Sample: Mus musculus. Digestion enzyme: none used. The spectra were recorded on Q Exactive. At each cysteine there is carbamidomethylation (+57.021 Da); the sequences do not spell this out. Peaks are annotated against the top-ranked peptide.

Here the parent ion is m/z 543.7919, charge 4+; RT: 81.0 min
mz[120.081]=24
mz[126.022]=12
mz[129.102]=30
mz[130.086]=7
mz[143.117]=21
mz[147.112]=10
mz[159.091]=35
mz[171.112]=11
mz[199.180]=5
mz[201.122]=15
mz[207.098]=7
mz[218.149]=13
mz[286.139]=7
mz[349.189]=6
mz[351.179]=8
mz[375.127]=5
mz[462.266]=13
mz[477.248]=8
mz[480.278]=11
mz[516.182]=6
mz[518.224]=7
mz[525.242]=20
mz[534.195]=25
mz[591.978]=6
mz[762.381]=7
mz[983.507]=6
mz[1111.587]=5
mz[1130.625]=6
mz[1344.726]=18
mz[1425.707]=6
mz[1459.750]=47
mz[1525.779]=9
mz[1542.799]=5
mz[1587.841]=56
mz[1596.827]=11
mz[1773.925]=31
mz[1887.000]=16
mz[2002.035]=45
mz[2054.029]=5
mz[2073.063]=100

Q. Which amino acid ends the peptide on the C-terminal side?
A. K = lysine.

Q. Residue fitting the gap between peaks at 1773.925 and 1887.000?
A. It works out to 113.075, which fits leucine or isoleucine (L/I) (residue mass 113.084).

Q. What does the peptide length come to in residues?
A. Length: 19 residues.

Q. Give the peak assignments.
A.
y1 147.112
y2 218.149
y3 349.189
y4 477.248
y7 762.381
y10 1130.625
y12 1344.726
y13 1459.750
y14 1587.841
y15 1773.925
y15^3+ 591.978
y16 1887.000
y17 2002.035
y18 2073.063
b2 171.112
b3 286.139
y1-H2O 129.102
y1-NH3 130.086
y2-NH3 201.122
a2 143.117
imm W 159.091

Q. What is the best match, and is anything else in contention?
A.
#1 VADLWKDVDRIVGLDQMAK: 0.99

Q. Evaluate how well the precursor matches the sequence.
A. Expected m/z 543.7925; deviation -1.1 ppm.

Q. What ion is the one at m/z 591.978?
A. You are looking at y15^3+ at m/z 591.978, which corresponds to the last 15 residues (WKDVDRIVGLDQMAK), charge 3+.

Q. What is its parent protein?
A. Myosin-11 (Myh11, O08638), residues 615 to 633.